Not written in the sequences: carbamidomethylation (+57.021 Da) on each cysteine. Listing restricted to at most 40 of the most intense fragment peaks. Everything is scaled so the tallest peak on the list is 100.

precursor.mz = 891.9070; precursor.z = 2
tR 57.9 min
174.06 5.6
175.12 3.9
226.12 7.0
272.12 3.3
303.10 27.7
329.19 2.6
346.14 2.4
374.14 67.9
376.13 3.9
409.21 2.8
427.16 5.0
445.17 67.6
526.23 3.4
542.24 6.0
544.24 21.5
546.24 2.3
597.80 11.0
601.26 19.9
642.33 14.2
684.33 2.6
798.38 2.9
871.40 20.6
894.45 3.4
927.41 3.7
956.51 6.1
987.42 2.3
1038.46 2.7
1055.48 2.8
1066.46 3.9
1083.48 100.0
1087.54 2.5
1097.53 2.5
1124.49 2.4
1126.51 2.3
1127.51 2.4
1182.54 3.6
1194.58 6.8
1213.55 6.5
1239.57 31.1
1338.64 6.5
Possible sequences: {"(+42.01)-MEAAVGVPDGGDQGGAGPR": "very strong, 99%"}
Molecular formula: C72H115N23O28S; From protein: OTU domain-containing protein 4 (OTUD4, Q01804); Organism: Homo sapiens
Explained peaks:
* 174.06 = b1
* 175.12 = y1
* 226.12 = int(AGP)
* 272.12 = int(EAA)
* 303.10 = b2
* 329.19 = y3
* 346.14 = a3
* 374.14 = b3
* 427.16 = b4-H2O
* 445.17 = b4
* 526.23 = b5-H2O
* 542.24 = y12(2+)
* 544.24 = b5
* 601.26 = b6
* 642.33 = y7
* 871.40 = y10
* 1066.46 = y12-NH3
* 1083.48 = y12
* 1182.54 = y13
* 1239.57 = y14
* 1338.64 = y15

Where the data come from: Organism of origin: Homo sapiens. Proteins were digested with trypsin. The mass spectrometer was Q Exactive.